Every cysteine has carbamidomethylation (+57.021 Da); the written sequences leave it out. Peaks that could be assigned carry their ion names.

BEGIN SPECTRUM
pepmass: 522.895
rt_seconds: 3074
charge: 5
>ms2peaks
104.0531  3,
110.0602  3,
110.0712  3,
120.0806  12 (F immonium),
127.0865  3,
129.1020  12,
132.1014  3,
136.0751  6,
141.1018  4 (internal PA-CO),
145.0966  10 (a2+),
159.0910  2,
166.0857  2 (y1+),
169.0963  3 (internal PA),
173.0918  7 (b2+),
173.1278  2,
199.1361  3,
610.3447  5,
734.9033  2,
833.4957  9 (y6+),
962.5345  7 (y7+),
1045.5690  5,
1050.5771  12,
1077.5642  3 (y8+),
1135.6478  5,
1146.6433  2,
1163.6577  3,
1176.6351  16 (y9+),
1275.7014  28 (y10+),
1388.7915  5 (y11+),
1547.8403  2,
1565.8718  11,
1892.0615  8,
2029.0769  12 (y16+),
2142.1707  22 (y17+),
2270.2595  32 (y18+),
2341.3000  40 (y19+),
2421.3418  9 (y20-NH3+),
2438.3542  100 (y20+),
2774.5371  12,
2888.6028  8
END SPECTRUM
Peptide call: ATPAKLNRQNQIVVDEIRERLF 99%
Molecular formula: C114H192N36O34
Explained intensity: 74%
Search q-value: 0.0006
From protein: Myeloperoxidase (Mpo, P11247)
Precursor neutral mass: 2609.439 Da
Residues the ladder does not order: A1-T2, N7-Q11, I17-L21

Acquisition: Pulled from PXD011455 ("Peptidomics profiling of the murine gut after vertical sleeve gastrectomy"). Source organism: Mus musculus. Recorded for this sample: extract: 80% acetonitrile supernatant, HLB solid phase extraction, reduced and alkylated peptides. No protease was added before measurement. The mass spectrometer used for acquisition was Q Exactive.